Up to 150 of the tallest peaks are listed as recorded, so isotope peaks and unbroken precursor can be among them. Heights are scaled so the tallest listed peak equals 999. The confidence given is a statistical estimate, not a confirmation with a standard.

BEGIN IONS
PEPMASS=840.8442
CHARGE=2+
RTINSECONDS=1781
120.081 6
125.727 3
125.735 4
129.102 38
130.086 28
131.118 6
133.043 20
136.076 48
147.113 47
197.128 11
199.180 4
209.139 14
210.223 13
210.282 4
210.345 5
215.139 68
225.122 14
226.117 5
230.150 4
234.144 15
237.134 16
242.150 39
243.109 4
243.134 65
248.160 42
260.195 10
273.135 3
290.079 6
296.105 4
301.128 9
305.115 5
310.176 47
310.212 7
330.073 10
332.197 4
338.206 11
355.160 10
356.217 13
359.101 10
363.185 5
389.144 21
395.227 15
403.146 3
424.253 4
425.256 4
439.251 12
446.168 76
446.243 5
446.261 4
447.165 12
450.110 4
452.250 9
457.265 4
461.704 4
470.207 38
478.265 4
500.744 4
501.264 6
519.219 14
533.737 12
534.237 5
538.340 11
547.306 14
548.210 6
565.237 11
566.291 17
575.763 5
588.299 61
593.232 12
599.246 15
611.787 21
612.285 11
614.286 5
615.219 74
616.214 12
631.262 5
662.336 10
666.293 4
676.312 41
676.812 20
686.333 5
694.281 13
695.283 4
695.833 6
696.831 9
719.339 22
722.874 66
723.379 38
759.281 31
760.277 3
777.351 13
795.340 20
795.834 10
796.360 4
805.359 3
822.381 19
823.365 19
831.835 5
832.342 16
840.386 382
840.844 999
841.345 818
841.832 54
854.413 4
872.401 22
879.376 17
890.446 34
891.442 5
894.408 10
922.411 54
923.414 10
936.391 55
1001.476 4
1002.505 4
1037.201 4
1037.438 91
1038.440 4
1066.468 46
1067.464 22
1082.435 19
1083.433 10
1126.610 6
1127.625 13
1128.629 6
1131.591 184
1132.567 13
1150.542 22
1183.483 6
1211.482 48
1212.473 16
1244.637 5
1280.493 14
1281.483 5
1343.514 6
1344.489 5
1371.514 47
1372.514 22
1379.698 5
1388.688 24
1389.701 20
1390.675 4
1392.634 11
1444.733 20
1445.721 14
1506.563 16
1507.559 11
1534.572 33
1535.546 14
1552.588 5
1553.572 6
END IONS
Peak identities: 147.113 [y1]; 310.176 [y2]; 470.207 [y3]; 599.246 [y4]; 759.281 [y5]; 1066.468 [y8]; 533.737 [y8(2+)]; 611.787 [y9(2+)]; 676.312 [y10(2+)]; 330.073 [b3]; 615.219 [b5]; 922.411 [b8]; 461.704 [b8(2+)]; 1082.435 [b9]; 1211.482 [b10]; 1371.514 [b11]; 1534.572 [b12]; 129.102 [y1-18]; 130.086 [y1-17]; 894.408 [a8]; 1183.483 [a10]; 1343.514 [a11]; 831.835 [prec-18(2+)]; 832.342 [prec-17(2+)]; 840.844 [prec(2+)]; 450.110 [int(C[Carbamidomethyl]EC[Carbamidomethyl])]; 133.043 [immonium C(cam)]; 136.076 [immonium Y]; 534.237 [y8(2+) isotope]; 612.285 [y9(2+) isotope]; 676.812 [y10(2+) isotope]; 841.345 [prec(2+) isotope]; 923.414 [b8 isotope]; 1067.464 [y8 isotope]; 1083.433 [b9 isotope]; 1372.514 [b11 isotope]
Peptide matches:
1. C[Pyro-carbamidomethyl]GEERPPIC[Carbamidomethyl]EC[Carbamidomethyl]YK (confidence 70%)
Observed mass: 1679.674 Da

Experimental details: Organism: Psylliodes chrysocephalus. Conditions of this sample: material: whole body, adult females (pool of 4). The protein sample was treated with trypsin for digestion. The peptide ions were fragmented by HCD; the mass spectrometer was Q Exactive.